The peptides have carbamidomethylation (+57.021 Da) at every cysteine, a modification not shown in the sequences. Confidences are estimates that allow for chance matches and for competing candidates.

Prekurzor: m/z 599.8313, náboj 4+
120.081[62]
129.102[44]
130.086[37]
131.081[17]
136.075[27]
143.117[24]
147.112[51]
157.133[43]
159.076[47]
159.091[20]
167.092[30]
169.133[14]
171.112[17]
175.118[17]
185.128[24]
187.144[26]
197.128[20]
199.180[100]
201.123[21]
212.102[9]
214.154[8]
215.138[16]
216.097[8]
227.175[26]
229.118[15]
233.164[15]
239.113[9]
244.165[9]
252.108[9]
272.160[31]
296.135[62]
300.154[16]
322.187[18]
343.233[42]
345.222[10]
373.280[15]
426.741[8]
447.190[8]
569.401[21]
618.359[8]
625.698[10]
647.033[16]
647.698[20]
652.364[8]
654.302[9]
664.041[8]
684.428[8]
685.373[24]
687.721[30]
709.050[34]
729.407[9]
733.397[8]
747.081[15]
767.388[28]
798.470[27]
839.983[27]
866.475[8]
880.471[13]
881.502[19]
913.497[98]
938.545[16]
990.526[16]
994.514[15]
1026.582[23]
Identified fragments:
- 147.112: y1 +K
- 343.233: y3 +PV
- 729.407: y6 +EKE
- 866.475: y7 +H
- 839.983: y14++
- 913.497: y15++ +M(ox)
- 647.033: y16+++ +L
- 709.050: y18+++ +AD
- 159.076: b2 +TG
- 272.160: b3 +L
- 129.102: y1-H2O
- 130.086: y1-NH3
- 881.502: y15-CH4SO++
- 131.081: a2
- 244.165: a3
- 300.154: int. LAD
- 447.190: int. ADLM(ox)
- 120.081: F immonium
Plausible peptides:
- TGLADLM(ox)VLRPSIFHEKEPVK 90%
Chemical formula: C108H178N28O31S | Precursor mass error: +1.1 ppm | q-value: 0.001 | Protein match: Glucose-signaling factor 2 (GSF2, Q04697) | Protein's organism: Saccharomyces cerevisiae | Measured neutral mass: 2395.296 Da

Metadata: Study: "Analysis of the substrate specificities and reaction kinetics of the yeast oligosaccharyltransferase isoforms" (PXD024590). In terms of species, the sample is from Saccharomyces cerevisiae. Sample conditions: strain: BY4742 derivative; material: purified oligosaccharyltransferase complex; genotype: OST3 complex only (ost6 deletion, OST3 overexpression, OST4-1D4 tag); extract: tryptic peptides, EndoH deglycosylated. The protease used was trypsin. Fragmentation was carried out by HCD, with Q Exactive as the instrument.